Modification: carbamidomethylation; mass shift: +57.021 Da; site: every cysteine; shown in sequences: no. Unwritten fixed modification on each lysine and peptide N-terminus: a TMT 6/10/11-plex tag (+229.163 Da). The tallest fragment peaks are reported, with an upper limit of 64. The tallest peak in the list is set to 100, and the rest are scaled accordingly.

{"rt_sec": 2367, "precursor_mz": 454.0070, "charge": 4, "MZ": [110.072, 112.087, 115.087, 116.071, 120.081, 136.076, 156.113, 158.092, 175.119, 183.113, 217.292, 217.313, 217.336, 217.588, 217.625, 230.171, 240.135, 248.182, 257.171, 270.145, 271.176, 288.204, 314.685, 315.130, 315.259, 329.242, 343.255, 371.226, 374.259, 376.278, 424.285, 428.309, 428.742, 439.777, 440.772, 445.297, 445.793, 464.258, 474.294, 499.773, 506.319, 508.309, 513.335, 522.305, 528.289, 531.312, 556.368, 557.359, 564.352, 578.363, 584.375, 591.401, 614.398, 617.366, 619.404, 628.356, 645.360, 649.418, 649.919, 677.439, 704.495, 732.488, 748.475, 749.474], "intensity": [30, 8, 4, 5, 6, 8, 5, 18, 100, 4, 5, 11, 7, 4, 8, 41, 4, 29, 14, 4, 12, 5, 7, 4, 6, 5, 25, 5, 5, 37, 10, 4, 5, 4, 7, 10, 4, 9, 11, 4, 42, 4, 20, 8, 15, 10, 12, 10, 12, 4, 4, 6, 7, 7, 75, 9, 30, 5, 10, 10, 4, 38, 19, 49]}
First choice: IMGNLGAADIDHK
ID confidence: almost certain, 99%
PTMs: only the fixed ones | Chemical formula: C73[13C]8H135N19[15N]2O23S | Monoisotopic mass: 1811.9969 Da | Intensity explained: 32% | Protein: Splicing factor 3B subunit 1 (Sf3b1, G3V7T6) | Protein positions: 875-887
Ions assigned: {"y1": 376.278, "y2": 513.335, "y2++": 257.171, "y3": 628.356, "y3++": 314.685, "y4++": 371.226, "y5++": 428.742, "y6++": 464.258, "y7++": 499.773, "y8++": 528.289, "b1": 343.255, "b2": 474.294, "b3": 531.312, "b4": 645.360, "a1": 315.259, "a4": 617.366, "int. GAAD": 315.130, "immonium H": 110.072, "whole tag": 230.171}

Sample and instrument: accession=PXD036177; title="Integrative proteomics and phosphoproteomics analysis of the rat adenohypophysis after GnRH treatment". The sample was obtained from Rattus norvegicus. Proteolysis: trypsin. Spectra were acquired by HCD fragmentation; the instrument was Q Exactive HF.